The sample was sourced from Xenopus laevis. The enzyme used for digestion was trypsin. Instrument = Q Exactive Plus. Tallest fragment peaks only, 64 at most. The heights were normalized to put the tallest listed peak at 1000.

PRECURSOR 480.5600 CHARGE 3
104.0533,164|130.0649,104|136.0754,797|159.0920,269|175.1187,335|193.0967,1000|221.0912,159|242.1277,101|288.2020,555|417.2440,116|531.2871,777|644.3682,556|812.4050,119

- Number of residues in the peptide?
  Residue count: 11.

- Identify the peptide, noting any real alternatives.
  GYEEWMLNEIR
Chance of being right: 0.99
Other candidates: none found

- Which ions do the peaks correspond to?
  104.0533 is Imm-M; 136.0754 is Imm-Y; 159.0920 is Imm-W; 175.1187 is y1; 193.0967 is a2; 221.0912 is b2; 288.2020 is y2; 417.2440 is y3; 531.2871 is y4; 644.3682 is y5

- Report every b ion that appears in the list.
  b2.